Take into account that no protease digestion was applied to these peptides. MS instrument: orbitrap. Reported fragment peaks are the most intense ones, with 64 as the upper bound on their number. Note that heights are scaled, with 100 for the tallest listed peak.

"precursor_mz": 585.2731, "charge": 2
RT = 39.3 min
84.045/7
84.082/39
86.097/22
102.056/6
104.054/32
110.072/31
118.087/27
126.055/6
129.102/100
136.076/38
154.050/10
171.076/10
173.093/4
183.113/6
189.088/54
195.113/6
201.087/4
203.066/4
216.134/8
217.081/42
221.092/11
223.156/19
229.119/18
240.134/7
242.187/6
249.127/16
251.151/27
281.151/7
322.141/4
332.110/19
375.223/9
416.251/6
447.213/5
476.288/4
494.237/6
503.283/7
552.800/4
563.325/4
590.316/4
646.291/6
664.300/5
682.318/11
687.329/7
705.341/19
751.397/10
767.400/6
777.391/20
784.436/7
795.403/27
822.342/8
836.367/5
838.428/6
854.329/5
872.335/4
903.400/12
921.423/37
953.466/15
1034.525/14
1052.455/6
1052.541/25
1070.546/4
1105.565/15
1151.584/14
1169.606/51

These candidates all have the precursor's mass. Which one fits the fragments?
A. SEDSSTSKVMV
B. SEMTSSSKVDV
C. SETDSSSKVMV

Which one? A, SEDSSTSKVMV.

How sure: confident
Assigned peaks: {"imm E-H2O": 84.05, "imm K-NH3": 84.08, "imm E": 102.06, "imm M": 104.05, "y1": 118.09, "a2": 189.09, "b2": 217.08, "y2": 249.13, "b3": 332.11, "int(TSKV)": 416.25, "y4": 476.29, "y5": 563.33, "y7": 751.40, "b8": 822.34, "y8": 838.43, "b9-H2O": 903.40, "b9": 921.42, "y9": 953.47, "b10": 1052.46}
Probable co-eluting peptide: HLQDSTLKEV (2+), giving b2 251.15, y3 375.22, b4 494.24, b6 682.32, b7 795.40, b9 1052.54